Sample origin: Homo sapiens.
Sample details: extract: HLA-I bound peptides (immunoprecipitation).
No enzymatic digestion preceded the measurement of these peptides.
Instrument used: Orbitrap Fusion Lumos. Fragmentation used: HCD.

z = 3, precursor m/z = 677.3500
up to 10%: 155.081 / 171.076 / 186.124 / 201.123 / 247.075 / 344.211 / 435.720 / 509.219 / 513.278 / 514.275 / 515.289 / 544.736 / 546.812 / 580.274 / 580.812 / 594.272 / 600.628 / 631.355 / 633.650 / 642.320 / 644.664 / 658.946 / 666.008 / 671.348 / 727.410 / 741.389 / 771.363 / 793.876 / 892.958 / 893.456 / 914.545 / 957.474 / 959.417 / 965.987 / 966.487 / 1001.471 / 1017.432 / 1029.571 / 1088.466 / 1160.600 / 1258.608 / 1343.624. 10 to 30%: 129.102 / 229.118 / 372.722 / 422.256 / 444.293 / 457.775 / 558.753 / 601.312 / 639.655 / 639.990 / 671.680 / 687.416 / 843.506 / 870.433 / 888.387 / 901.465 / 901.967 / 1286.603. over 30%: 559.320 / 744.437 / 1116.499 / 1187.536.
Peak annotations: y4 444.29, y5 +D 559.32, y6 +K 687.42, y6++ 344.21, y7 +G 744.44, y7++ 372.72, y8 +V 843.51, y8++ 422.26, y9 +A 914.55, y9++ 457.78, y10 +D 1029.57, y10++ 515.29, y11 +M 1160.60, y11++ 580.81, y17++ 901.47, y17+++ 601.31, y18++ +E 965.99, b2 +VE 229.12, b5 +GAR 513.28, b6 +E 642.32, b7 +V 741.39, b8 +E 870.43, b8++ 435.72, b9 +M 1001.47, b10 +D 1116.50, b10++ 558.75, b11 +A 1187.54, b11++ 594.27, b12 +V 1286.60, b13 +G 1343.62, b15++ +KD 793.88, y7-NH3 727.41, y17-NH3++ 892.96, y18-NH3++ 957.47, a2 201.12, a12 1258.61, precursor-H2O+++ 671.35, precursor-NH3+++ 671.68, int(GK) 186.12, int(MD) 247.08, y17-NH3++ isotope 893.46, y17++ isotope 901.97, y18++ isotope 966.49
Match: VEGAREVEMDAVGKDGRVI - firm
PTMs: none; Calculated monoisotopic mass: 2029.0262 Da; Backbone bonds with an ion: 13 of 18; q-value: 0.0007; Protein's organism: Homo sapiens